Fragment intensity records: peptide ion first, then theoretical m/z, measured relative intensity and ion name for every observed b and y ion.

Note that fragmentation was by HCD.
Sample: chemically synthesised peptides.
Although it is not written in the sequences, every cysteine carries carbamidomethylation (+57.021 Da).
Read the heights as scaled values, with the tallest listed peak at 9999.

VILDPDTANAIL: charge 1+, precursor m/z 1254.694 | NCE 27
```
(1010.515 9999) (b10);
(814.430 4899) (y8);
(1123.599 3701) (b11);
(825.435 3401) (b8);
(939.478 2199) (b9);
(754.398 1700) (b7);
(441.271 1200) (b4);
(213.160 800) (b2);
(929.457 600) (y9);
(653.350 500) (b6);
(1042.542 400) (y10);
(326.244 300) (b3);
(538.324 200) (b5);
(602.351 200) (y6)
```

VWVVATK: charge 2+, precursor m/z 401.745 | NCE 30
```
(517.334 9999) (y5);
(319.198 4799) (y3);
(286.155 4499) (b2);
(703.414 4399) (y6);
(418.266 4099) (y4);
(248.160 3501) (y2);
(147.113 1300) (y1);
(385.223 900) (b3);
(352.211 200) (y6^2)
```

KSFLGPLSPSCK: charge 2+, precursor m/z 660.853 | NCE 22
```
(845.419 9999) (y8);
(1192.603 7558) (y11);
(491.228 6098) (y4);
(788.397 5488) (y7);
(476.287 4511) (b4);
(830.477 4023) (b8);
(533.308 3049) (b5);
(1105.571 2805) (y10);
(958.503 2683) (y9);
(578.260 2195) (y5);
(1174.593 1950) (b11);
(216.134 1586) (b2);
(147.113 1341) (y1);
(743.445 1219) (b7);
(307.143 975) (y2);
(1014.562 854) (b10);
(363.203 732) (b3);
(479.755 488) (y9^2);
(553.289 488) (y10^2);
(596.805 488) (y11^2)
```

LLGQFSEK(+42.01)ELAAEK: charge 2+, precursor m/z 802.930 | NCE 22
```
(689.846 9999) (y12^2);
(1193.605 8500) (y10);
(1046.536 8300) (y9);
(1378.685 5400) (y12);
(347.193 3601) (y3);
(227.175 3501) (b2);
(746.388 3200) (y13^2);
(412.255 3000) (b4);
(418.230 2800) (y4);
(559.324 2600) (b5);
(531.314 2300) (y5);
(959.504 2199) (y8);
(830.462 1999) (y7);
(661.335 1700) (y11^2);
(276.155 1600) (y2);
(660.356 1500) (y6);
(1187.631 1500) (b10);
(1258.668 1500) (b11);
(147.113 1400) (y1);
(597.306 1100) (y10^2);
(775.398 900) (b7);
(1074.547 900) (b9);
(1329.705 900) (b12);
(945.504 800) (b8);
(1458.747 800) (b13);
(1321.663 600) (y11);
(284.197 500) (b3);
(646.356 200) (b6);
(629.838 100) (b11^2)
```

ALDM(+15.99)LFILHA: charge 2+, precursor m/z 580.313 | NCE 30
```
(227.114 9999) (y2);
(975.497 7299) (y8);
(600.350 7099) (y5);
(713.434 5097) (y6);
(453.282 5000) (y4);
(185.128 4599) (b2);
(340.198 3798) (y3);
(300.155 2900) (b3);
(447.191 2600) (b4);
(860.470 1800) (y7);
(430.739 1200) (y7^2)
```

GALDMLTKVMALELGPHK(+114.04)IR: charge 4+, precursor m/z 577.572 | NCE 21
```
(727.075 9999) (y18^3);
(689.380 7699) (y17^3);
(624.365 5097) (y10^2);
(689.885 4199) (y11^2);
(651.038 2400) (y16^3);
(588.846 2099) (y9^2);
(607.357 1800) (y15^3);
(129.066 1500) (b2);
(415.726 1400) (b8^2);
(460.259 1300) (y11^3);
(929.512 1200) (b9);
(830.444 1100) (b8);
(532.304 1000) (y8^2);
(739.419 1000) (y12^2);
(242.150 900) (b3);
(530.780 900) (b10^2);
(569.663 900) (y14^3);
(467.783 800) (y7^2);
(535.980 700) (y13^3);
(465.260 600) (b9^2);
(357.177 500) (b4);
(488.217 500) (b5);
(702.349 500) (b7);
(411.241 300) (y6^2);
(416.579 300) (y10^3);
(566.299 300) (b11^2);
(601.301 200) (b6)
```

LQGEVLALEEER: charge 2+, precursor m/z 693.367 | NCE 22
```
(1144.584 9999) (y10);
(242.150 9501) (b2);
(746.368 5698) (y6);
(859.452 5497) (y7);
(675.331 3701) (y5);
(958.520 2900) (y8);
(562.247 2800) (y4);
(428.214 2400) (b4);
(527.282 2400) (b5);
(636.825 2199) (y11^2);
(640.366 1700) (b6);
(711.404 1400) (b7);
(433.204 1200) (y3);
(299.171 900) (b3);
(824.488 800) (b8);
(304.162 700) (y2);
(1087.563 600) (y9);
(175.119 400) (y1);
(953.530 300) (b9);
(1082.573 200) (b10);
(572.796 100) (y10^2)
```